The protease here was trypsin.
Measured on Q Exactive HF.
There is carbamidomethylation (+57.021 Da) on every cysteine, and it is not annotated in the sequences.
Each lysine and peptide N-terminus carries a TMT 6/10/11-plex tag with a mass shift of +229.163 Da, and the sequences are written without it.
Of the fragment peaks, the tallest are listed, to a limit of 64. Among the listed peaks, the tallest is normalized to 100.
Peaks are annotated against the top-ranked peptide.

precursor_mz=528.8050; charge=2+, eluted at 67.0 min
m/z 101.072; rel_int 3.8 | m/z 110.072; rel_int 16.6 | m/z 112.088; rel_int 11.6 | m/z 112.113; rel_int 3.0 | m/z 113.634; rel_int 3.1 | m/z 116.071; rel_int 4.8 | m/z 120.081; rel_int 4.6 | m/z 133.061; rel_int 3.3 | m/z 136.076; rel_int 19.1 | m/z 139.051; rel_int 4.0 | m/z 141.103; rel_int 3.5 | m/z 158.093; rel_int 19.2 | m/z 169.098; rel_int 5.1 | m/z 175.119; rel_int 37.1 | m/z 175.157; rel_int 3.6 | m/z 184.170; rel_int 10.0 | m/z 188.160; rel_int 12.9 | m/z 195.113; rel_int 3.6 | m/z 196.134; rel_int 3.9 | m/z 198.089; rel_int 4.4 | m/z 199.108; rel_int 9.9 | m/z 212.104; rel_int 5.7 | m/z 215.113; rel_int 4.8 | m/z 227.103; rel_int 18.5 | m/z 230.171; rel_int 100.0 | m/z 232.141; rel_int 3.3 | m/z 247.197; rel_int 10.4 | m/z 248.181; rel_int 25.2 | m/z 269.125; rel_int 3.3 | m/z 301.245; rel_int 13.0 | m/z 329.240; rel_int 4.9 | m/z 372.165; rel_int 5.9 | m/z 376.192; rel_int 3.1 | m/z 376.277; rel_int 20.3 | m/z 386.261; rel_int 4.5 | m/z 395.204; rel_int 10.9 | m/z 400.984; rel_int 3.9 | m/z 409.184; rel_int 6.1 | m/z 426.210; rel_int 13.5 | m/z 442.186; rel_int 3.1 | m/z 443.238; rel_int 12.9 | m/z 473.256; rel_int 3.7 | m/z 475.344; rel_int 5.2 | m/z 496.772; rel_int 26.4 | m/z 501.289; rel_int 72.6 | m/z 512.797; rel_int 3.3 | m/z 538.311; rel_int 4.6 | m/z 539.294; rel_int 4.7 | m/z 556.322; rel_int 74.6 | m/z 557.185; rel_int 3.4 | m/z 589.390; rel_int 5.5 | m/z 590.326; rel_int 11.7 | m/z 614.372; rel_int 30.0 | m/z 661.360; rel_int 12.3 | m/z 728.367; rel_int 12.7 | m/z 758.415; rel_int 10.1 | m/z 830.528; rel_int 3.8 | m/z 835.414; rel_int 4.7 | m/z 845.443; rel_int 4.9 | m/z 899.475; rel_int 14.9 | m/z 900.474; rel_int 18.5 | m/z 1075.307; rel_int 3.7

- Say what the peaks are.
  230.17 -> tag ion | 556.32 -> y5 | 501.29 -> b3 | 175.12 -> y1 | 614.37 -> b4 | 158.09 -> y1-NH3 | 426.21 -> y4-NH3 | 301.25 -> a1 | 443.24 -> y4 | 728.37 -> y7 | 112.09 -> Imm-R-NH3 | 329.24 -> b1 | 215.11 -> y2-NH3 | 539.29 -> y5-NH3 | 386.26 -> b2 | 269.13 -> internal PNG | 232.14 -> y2

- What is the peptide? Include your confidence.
  * VGDLPNGR, very high

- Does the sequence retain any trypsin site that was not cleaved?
  Zero.